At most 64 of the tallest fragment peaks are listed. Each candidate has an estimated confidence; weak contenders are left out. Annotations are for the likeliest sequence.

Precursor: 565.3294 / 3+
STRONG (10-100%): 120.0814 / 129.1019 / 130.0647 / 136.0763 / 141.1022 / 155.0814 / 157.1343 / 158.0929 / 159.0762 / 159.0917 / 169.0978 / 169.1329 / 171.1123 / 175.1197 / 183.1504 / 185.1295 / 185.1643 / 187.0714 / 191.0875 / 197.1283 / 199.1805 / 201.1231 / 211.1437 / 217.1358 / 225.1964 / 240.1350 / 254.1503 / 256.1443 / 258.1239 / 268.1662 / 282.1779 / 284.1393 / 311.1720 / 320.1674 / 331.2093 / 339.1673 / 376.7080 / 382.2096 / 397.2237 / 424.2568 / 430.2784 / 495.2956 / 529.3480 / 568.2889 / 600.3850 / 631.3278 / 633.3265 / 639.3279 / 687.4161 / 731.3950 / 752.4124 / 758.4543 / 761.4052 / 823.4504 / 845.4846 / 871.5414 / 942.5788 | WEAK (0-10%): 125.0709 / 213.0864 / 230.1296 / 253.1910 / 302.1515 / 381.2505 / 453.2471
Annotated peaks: 175.1197 [y1 +R]; 331.2093 [y3 +VG]; 430.2784 [y4 +V]; 529.3480 [y5 +V]; 600.3850 [y6 +A]; 687.4161 [y7 +S]; 758.4543 [y8 +A]; 871.5414 [y9 +L]; 942.5788 [y10 +A]; 258.1239 [b2 +WA]; 568.2889 [b6]; 639.3279 [b7 +A]; 752.4124 [b8 +L]; 823.4504 [b9 +A]; 158.0929 [y1-NH3]; 230.1296 [a2]; 141.1022 [internal AP-CO]; 157.1343 [internal AL-CO]; 159.0762 [internal AS]; 169.0978 [internal AP]; 171.1123 [internal AV]; 185.1295 [internal AL]; 240.1350 [internal AAP]; 311.1720 [internal AAPA]; 424.2568 [internal PAAAL]; 495.2956 [internal PAAALA]; 159.0917 [imm(W)]
Top candidate: WAAPAAALALASAVVVGR, confident, 99%
Molecular formula: C78H128N22O20; Mass error: -0.7 ppm; Matched intensity: 58%; Cleavages seen: 12 of 17; Organism: Streptomyces rimosus; Neutral mass: 1692.966 Da; Order not fixed by the main ion series: W1-A2, A3-A6, V16-G17

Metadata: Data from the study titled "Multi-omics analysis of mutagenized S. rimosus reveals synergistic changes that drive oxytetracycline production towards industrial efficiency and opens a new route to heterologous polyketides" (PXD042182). Organism of origin: Streptomyces rimosus subsp. rimosus. The sample: material: cells. Protease used: trypsin. MS/MS acquired on Q Exactive HF. These are deconvoluted peaks, so an ion of higher charge, the precursor included, can appear at its 1+ m/z.